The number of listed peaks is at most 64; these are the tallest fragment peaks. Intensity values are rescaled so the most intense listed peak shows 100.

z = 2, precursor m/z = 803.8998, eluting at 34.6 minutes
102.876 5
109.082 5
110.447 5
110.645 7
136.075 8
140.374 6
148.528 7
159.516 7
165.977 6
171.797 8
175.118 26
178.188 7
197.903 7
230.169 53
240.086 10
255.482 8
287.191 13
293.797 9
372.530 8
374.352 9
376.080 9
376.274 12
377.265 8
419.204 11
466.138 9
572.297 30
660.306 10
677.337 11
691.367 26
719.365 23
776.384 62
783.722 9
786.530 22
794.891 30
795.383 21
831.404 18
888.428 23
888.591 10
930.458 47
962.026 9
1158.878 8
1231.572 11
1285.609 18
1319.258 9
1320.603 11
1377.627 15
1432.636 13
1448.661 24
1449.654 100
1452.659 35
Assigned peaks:
  175.118 y1 +R
  677.337 y6
  831.404 y8 +PG
  888.428 y9 +G
  1320.603 y14
  287.191 b1 +(+229.16)-G
  572.297 b5
  719.365 b6 +F
  776.384 b7 +G
  930.458 b9 +PG
  1285.609 b13
  419.204 y3-NH3
  660.306 y6-NH3
  691.367 a6
  794.891 precursor-H2O(2+)
  795.383 precursor-NH3(2+)
  230.169 cleaved tag
Leading candidate: (+229.16)-GGGGNFGPGPGSNFR
Match confidence: very strong, 99%
PTMs: a TMT 6/10/11-plex tag on the N-terminus
Elemental formula: C67[13C]4H104N21[15N]O21
Error: -0.0 ppm
Matched intensity: 50%
Cleavages seen: 7 of 14
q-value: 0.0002
Protein match: Heterogeneous nuclear ribonucleoproteins A2/B1 (HNRNPA2B1, A0ABI7XMH4)
Location: 305-319
Precursor neutral mass: 1605.785 Da
Order not fixed by the main ion series: G2-N5, P8-G9, P10-N13

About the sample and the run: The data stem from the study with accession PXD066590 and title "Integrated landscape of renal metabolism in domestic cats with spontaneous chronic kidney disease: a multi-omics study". Derived from Felis catus. The sample: material: kidney medulla. Cleavage enzyme: trypsin. Measured on Orbitrap Fusion Lumos.